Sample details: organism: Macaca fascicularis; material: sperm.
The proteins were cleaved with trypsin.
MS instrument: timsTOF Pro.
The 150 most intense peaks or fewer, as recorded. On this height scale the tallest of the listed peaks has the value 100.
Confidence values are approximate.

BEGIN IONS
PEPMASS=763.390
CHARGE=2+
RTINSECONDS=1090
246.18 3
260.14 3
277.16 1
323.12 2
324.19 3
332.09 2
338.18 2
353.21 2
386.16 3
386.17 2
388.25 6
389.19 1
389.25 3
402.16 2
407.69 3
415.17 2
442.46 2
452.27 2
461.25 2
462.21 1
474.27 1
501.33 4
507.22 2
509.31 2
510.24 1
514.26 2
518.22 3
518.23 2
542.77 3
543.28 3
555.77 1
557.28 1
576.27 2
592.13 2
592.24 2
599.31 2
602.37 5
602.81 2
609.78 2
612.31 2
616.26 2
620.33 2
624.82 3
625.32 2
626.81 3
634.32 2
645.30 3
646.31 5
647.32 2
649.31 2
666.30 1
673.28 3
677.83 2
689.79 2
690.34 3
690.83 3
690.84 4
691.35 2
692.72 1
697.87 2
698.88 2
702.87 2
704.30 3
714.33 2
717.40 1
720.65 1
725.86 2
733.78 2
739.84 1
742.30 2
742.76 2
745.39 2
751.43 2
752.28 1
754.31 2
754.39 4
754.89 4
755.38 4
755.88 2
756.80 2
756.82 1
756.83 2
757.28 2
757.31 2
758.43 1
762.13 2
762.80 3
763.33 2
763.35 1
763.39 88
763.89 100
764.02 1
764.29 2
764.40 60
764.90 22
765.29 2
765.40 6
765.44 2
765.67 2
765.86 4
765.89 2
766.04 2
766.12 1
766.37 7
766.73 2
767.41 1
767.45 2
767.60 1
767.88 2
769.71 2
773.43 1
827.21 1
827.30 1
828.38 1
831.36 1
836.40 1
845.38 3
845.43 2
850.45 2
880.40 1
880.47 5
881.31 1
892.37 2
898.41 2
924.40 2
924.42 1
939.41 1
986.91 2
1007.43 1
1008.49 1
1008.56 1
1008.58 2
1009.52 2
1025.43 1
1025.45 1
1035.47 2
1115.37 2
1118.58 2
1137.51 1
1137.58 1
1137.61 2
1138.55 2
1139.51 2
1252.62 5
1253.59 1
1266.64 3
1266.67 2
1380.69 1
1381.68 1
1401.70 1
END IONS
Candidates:
1) MKEEKDYTILQK 99%
Modifications: none
Elemental formula: C67H112N16O22S
Intensity explained: 60%
Cleavages seen: 10 of 11
Neutral mass: 1524.765 Da
Stretches of unproven order: L10-Q11
Assigned peaks:
ion	m/z
prec++ iso1	763.89
prec++	763.39
prec++ iso2	764.40
prec++ iso3	764.90
y3	388.25
b5	646.31
y7	880.47
y5	602.37
prec-H2O++	754.39
y4	501.33
prec-H2O++ iso1	754.89
b11++ iso1	690.84
prec-H2O++ iso2	755.38
b2	260.14
y10-H2O++	624.82
b11++	690.34
y3 iso1	389.25
b4	518.23
y8	1008.58
b11++ iso2	691.35
y11++	697.87
y6	765.44
prec-H2O++ iso3	755.88
b9	1138.55
y9	1137.61
y10	1266.67
y10-H2O++ iso1	625.32
b7	924.40
b8	1025.45
b8-H2O	1007.43